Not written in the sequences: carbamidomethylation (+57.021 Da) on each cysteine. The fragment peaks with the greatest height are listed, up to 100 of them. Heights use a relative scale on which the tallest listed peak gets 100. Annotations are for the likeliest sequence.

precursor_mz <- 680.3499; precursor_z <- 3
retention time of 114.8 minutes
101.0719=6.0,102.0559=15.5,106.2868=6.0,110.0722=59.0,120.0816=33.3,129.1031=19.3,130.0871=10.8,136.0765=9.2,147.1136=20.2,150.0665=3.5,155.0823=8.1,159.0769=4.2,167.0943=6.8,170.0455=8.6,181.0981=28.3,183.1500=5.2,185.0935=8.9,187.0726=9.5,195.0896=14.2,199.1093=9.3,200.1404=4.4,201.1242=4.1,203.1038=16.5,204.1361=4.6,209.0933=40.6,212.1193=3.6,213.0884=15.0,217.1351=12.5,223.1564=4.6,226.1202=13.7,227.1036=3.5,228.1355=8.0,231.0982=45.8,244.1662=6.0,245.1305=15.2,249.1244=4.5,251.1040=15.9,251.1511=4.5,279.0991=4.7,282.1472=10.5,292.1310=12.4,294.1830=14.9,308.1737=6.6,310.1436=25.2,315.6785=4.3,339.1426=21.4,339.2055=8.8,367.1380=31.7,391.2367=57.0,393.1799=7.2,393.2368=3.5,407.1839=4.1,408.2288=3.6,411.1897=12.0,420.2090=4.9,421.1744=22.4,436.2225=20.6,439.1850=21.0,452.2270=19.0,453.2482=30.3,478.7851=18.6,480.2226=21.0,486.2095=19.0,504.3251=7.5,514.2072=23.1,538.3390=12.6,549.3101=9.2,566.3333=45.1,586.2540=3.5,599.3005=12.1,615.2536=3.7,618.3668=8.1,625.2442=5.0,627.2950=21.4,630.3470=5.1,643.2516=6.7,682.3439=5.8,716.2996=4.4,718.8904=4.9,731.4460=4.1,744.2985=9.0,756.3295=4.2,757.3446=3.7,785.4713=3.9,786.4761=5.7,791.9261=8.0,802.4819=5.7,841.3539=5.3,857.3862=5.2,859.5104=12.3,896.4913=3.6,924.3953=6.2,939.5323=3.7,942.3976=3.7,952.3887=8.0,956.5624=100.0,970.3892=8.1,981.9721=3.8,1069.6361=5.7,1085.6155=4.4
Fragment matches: a1 (102.06), imm(H) (110.07), imm(F) (120.08), y1-H2O (129.10), y1-NH3 (130.09), y1 (147.11), a2 (199.11), b2-H2O (209.09), PGA internal (226.12), b2 (227.10), y2 (294.18), GHI internal (308.17), b3-H2O (310.14), IPGA internal (339.21), GDGH internal (367.14), y3 (391.24), y7-NH3++ (393.24), b4-H2O (439.19), PGALN internal (453.25), y9++ (478.79), y4 (504.33), PGALNI internal (566.33), b5-H2O (586.25), y5 (618.37), y6 (731.45), y15++ (791.93), y7 (802.48), y8 (859.51), y9-NH3 (939.53), a9 (942.40), b9-H2O (952.39), y9 (956.56), b9 (970.39), y10 (1069.64)
Top hit: EPTEFGDGHIPGALNIPFK
Confidence: 0.99
Also possible: none
Calculated mass: 2038.0160 Da
Error: +5.8 ppm
Bonds covered: 12 of 18
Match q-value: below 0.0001
Neutral mass: 2038.028 Da
Order not shown by the fragments: E1-P2, T3-E4, F5-H9

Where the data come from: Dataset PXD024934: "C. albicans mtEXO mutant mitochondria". Sample from Candida albicans. Sample conditions: material: isolated mitochondria; extract: FASP trypsin digest. The protease here was trypsin. Spectra from LTQ Orbitrap Elite, fragmentation method HCD.